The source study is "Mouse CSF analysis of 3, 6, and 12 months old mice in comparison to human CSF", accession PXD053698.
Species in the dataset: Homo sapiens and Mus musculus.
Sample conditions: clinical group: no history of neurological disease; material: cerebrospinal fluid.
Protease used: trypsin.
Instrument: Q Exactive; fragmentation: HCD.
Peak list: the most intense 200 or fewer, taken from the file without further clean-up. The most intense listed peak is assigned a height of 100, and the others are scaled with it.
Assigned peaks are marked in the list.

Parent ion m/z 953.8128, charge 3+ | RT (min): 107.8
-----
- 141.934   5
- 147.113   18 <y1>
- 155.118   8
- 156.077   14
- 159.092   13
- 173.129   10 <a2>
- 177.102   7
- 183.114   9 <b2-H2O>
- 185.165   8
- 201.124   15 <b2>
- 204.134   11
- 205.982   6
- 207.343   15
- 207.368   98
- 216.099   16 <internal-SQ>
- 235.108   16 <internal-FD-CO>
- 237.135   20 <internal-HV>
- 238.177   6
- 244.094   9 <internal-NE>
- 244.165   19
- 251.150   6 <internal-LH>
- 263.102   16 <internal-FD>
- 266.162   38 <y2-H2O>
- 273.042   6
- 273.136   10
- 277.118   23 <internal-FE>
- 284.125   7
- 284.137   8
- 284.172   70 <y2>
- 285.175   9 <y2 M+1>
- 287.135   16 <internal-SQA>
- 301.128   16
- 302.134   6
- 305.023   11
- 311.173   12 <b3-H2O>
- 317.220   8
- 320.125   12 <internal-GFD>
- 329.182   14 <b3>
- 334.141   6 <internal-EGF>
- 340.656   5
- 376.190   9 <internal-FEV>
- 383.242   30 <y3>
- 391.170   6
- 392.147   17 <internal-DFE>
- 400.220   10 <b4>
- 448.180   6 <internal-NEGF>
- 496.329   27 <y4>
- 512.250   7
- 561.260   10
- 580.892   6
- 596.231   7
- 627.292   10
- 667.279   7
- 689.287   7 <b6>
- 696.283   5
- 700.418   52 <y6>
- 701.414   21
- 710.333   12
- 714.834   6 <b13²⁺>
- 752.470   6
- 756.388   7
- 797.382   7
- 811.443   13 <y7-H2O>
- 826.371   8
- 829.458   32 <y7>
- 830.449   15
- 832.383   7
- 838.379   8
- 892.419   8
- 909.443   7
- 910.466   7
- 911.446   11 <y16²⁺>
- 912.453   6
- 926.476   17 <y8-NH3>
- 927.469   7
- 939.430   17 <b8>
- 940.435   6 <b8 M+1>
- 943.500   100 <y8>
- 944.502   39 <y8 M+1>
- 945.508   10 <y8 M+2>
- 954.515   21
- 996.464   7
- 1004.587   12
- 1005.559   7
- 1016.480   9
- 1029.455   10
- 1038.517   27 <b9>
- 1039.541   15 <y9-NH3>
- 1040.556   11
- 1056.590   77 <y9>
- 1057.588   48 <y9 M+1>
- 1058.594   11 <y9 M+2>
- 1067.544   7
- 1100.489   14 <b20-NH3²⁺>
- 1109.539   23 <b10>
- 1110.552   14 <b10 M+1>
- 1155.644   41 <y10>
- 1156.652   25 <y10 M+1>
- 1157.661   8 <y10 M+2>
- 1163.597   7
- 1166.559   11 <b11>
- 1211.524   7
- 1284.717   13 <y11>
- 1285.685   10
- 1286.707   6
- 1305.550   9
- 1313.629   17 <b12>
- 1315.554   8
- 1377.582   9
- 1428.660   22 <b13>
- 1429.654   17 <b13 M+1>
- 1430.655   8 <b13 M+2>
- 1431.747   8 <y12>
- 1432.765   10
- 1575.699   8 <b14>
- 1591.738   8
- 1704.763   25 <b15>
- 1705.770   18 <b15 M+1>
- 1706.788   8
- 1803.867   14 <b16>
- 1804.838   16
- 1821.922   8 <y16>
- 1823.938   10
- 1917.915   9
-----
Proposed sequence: ISQAC(cam)ELHVAGFDFEVLNEGFLVHK - 99%
Modified residues: carbamidomethylation on C5; Chemical formula: C130H195N33O38S; Precursor mass error: +3.6 ppm; Intensity explained: 64%; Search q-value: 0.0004; Protein match: Beta-1,4-glucuronyltransferase 1 (B4GAT1, O43505); Order taken from the database: I1-S2, C5-E6, L7-H8, G20-F21